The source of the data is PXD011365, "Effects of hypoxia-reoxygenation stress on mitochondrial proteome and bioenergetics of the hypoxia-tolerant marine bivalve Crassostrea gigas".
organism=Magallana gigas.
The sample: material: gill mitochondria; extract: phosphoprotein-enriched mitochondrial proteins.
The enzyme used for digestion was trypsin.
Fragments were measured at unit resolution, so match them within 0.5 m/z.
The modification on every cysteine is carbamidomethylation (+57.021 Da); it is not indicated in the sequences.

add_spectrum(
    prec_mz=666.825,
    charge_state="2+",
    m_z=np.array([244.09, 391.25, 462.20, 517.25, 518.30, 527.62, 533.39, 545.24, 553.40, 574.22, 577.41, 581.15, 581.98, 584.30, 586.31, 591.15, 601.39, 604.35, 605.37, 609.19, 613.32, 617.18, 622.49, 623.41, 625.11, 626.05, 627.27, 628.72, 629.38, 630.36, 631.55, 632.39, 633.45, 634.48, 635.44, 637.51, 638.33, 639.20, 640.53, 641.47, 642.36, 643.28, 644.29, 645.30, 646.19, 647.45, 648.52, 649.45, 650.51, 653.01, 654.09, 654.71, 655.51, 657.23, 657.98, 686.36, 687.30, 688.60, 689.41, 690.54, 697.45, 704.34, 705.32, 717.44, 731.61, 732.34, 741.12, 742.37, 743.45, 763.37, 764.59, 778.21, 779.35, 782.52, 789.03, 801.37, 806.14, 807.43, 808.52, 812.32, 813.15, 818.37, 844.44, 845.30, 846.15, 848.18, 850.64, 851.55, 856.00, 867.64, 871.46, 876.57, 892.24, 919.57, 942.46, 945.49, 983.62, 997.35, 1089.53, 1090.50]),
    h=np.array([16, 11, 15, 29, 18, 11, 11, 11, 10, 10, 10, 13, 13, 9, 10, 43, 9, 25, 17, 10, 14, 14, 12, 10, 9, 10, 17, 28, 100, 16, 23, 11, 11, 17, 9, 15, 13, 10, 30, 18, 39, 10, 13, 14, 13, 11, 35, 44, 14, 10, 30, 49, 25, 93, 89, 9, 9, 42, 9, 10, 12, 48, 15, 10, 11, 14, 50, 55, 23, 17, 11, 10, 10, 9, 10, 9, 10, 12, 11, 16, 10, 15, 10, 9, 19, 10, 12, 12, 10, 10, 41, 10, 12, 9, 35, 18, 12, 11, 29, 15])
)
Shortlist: {"DQFAELPEEVR": "almost certain, 99%"}
PTMs: none
Matched intensity: 30%
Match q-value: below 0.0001
Precursor neutral mass: 1331.635 Da
Identified fragments: y5 (629.38), prec-H2O^2 (657.98), y6 (742.37), b6 (704.34), b5 (591.15), y7 (871.46), y8 (942.46), y9 (1089.53), y6 13C (743.45), y5 13C (630.36), b2 (244.09), b4 (462.20), y9 13C (1090.50), b6 13C (705.32), b3 (391.25), b5-NH3 (574.22), b7 (801.37), b6-NH3 (687.30)